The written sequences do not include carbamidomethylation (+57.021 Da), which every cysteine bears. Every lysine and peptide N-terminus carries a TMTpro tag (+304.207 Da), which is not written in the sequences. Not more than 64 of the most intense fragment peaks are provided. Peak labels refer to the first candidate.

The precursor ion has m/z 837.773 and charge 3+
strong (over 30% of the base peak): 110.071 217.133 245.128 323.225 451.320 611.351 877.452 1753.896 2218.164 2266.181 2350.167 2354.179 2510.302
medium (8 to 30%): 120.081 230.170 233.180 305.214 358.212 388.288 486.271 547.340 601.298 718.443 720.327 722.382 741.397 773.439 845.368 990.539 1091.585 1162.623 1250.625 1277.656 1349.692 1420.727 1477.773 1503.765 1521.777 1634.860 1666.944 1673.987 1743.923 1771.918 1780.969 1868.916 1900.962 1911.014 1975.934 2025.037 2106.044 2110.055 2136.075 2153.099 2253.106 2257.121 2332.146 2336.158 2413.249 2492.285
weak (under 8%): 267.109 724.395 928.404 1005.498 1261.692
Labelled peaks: 1753.90 (b13-H2O) | 611.35 (y2) | 110.07 (H immonium) | 877.45 (y4) | 451.32 (y1) | 1091.59 (y6) | 1503.77 (b11-H2O) | 990.54 (y5) | 1162.62 (y7) | 1420.73 (b10) | 1521.78 (b11) | 120.08 (F immonium) | 1349.69 (b9) | 1900.96 (b14) | 305.21 (cleaved tag) | 2110.06 (y15) | 1771.92 (b13) | 1634.86 (b12) | 1743.92 (a13) | 1250.63 (b8) | 722.38 (y3-H2O) | 1477.77 (y10) | 1261.69 (y8)
Likeliest peptide: PFLQDEDTVATLHECK
Assignment confidence: almost certain
Matched intensity: 35%
Measured neutral mass: 2510.297 Da
Residues the ladder does not order: F2-E6, D7-T8

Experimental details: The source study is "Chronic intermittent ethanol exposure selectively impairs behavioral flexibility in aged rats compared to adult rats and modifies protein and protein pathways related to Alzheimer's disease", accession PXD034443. The sample originates from Rattus norvegicus. Experimental condition: material: hippocampus; time: aged (70 weeks old at start); tmt mix: ethanol gavage and water gavage rats; fraction: 6. Proteolysis: trypsin. Instrument of acquisition: Q Exactive HF.